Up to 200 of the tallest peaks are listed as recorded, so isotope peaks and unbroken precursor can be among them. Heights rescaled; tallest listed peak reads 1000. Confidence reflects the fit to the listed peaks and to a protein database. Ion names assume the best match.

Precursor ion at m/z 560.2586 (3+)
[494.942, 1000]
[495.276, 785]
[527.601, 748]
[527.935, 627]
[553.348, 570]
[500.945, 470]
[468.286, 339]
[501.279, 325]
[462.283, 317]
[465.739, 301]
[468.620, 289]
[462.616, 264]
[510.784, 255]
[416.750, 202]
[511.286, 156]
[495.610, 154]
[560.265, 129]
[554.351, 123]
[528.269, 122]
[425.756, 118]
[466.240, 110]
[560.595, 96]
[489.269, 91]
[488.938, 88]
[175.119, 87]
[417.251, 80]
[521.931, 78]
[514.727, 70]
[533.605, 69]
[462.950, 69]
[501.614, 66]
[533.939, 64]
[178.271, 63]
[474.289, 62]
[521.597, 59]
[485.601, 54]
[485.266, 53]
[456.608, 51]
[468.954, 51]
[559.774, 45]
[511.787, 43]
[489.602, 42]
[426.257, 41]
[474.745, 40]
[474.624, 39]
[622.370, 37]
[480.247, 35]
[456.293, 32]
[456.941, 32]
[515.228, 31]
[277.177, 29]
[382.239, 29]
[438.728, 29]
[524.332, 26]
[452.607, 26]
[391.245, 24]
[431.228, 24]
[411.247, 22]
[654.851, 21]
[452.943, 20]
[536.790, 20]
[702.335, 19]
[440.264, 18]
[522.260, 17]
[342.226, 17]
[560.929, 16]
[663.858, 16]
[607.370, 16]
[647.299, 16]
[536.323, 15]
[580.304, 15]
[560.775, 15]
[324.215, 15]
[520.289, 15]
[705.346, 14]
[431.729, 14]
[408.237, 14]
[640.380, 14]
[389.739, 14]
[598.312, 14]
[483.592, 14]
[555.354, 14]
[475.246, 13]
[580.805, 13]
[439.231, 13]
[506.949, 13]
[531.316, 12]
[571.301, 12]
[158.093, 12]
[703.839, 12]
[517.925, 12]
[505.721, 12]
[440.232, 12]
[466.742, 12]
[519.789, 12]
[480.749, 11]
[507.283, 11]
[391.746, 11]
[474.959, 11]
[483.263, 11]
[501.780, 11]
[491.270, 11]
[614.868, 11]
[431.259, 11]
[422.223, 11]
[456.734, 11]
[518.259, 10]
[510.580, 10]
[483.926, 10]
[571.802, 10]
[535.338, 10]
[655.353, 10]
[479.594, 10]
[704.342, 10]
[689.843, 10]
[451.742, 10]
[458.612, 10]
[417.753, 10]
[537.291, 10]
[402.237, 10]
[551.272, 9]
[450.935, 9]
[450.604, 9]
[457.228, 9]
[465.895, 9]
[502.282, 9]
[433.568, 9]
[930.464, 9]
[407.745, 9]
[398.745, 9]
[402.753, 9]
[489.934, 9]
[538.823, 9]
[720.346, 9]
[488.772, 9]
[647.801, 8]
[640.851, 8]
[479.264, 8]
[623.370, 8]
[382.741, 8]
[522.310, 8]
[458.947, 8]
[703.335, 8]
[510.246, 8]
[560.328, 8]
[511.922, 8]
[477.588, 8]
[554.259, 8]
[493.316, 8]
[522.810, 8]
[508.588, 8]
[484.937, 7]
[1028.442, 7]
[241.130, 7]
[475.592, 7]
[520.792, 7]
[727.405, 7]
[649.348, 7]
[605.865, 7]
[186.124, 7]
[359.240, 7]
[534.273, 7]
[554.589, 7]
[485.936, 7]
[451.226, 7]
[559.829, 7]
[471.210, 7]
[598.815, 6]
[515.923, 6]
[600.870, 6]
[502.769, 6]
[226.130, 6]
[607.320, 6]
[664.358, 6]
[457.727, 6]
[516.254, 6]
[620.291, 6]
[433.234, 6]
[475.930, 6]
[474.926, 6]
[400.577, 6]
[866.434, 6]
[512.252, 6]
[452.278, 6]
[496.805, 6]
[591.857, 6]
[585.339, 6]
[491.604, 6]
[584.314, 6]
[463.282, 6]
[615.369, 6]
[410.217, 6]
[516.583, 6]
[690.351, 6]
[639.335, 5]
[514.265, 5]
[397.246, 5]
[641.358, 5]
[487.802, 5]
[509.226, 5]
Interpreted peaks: y1+ 175.119, y3+ 359.240, y4+ 456.293, y5+ 553.348, y5++ 277.177, y6+ 720.346, y7++ 438.728, b2+ 186.124, b3+ 342.226, b4+ 509.226, y1-NH3+ 158.093, y5-NH3+ 536.323, y6-H3PO4+ 622.370, y6-H2O+ 702.335, y7-H3PO4++ 389.739, y8-H3PO4++ 480.247, y9-H3PO4++ 536.790, y10-H3PO4++ 620.291, b3-H2O+ 324.215, b4-H3PO4+ 411.247, b5-H3PO4+ 524.332, b6-H3PO4+ 705.346, b7-H3PO4++ 431.228, b7-H2O++ 471.210, b8-H3PO4+ 1028.442, b8-H3PO4++ 514.727, b11-H3PO4++ 647.299, b12-H3PO4++ 703.839, p-H3PO4+++ 527.601, p-H2O+++ 554.259, p+++ 560.265, b7-H3PO4++ isotope 431.729, y7++ isotope 439.231, y8-H3PO4++ isotope 480.749, b8-H3PO4++ isotope 515.228, p-H3PO4+++ isotope 527.935, p-H3PO4+++ 2nd isotope 528.269, y9-H3PO4++ isotope 537.291, y5+ isotope 554.351, p-H2O+++ isotope 554.589, y5+ 2nd isotope 555.354, p+++ isotope 560.595, p+++ 2nd isotope 560.929, y6-H3PO4+ isotope 623.370, b11-H3PO4++ isotope 647.801, y6-H2O+ isotope 703.335, b12-H3PO4++ isotope 704.342
Putative IDs:
* GKRS(+79.97)LT(+79.97)RS(+79.97)PPAIR | confident
Theoretical neutral mass: 1677.7518 Da | Precursor mass error: +1.3 ppm | Explained intensity: 30%

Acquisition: The study's record names Saccharomyces cerevisiae and Homo sapiens. Sample details: extract: phosphopeptides (Fe(III)-IMAC enrichment). Data acquired on Orbitrap Fusion Lumos.